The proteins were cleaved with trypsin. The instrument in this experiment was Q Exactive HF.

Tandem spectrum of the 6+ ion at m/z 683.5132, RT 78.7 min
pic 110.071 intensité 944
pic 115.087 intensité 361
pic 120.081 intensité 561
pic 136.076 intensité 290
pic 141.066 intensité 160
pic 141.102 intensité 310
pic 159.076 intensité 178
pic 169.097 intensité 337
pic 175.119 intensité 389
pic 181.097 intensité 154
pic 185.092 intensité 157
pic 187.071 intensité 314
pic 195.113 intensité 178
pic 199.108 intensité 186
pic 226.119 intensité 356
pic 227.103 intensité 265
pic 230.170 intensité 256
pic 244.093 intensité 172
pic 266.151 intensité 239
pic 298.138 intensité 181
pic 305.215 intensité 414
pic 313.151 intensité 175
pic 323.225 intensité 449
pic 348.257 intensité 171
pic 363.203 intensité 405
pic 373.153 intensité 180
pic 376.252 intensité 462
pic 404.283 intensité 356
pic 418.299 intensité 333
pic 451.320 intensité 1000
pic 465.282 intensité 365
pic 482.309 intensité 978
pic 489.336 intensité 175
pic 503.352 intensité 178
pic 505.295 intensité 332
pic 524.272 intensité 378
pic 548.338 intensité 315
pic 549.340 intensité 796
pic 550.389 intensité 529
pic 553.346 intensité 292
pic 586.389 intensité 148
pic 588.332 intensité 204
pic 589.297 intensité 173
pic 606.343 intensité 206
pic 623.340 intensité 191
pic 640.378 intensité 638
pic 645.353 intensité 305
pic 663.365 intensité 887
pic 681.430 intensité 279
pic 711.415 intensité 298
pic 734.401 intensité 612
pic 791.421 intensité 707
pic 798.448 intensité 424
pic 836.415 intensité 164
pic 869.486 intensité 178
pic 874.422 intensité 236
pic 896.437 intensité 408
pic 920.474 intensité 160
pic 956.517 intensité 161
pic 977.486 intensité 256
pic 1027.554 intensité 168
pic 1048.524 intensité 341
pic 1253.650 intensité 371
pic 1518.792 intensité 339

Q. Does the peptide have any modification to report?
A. Yes - a TMTpro tag on the N-terminus.

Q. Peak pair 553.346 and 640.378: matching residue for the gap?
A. Spacing 87.032 -> serine (S), residue mass 87.032.

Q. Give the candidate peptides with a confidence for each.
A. (tmtpro)-AETGAGEGAPSQPPTVEVASDPQPPPAPEASASASAPPLR
Probability correct: 99%

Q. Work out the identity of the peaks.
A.
ion	m/z
y4	482.309
b4	663.365
b6	791.421
y6	640.378
b5	734.401
b1	376.252
y8	798.448
whole tag	305.215
PPPA internal	363.203
y1	175.119
PPTVE internal	524.272
y13	1253.650
y4-NH3	465.282
QP internal	226.119
b9	1048.524
y16	1518.792
AP internal	169.097
b2	505.295
GE internal	187.071
AP-CO internal	141.102
b4-H2O	645.353
y7	711.415
y5	553.346
PE internal	227.103
b8	977.486
PPA internal	266.151
b3	606.343
b3-H2O	588.332
PPTVEV internal	623.340
PT internal	199.108
APE internal	298.138
PP internal	195.113
y9	869.486
TG internal	159.076
PSQ internal	313.151
PPPAPE internal	589.297
GEG internal	244.093
a1	348.257
y11	1027.554
y10	956.517
b7	920.474
TG-H2O internal	141.066
PS internal	185.092
PT-H2O internal	181.097

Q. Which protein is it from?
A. Synaptic vesicle membrane protein VAT-1 homolog (Vat1, Q3MIE4), residues 21 to 60.

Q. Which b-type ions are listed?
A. b1, b2, b3, b4, b5, b6, b7, b8 and b9.

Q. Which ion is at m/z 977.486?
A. The peak at m/z 977.486 is the ion b8, which here means the first 8 residues (AETGAGEG), charge 1+.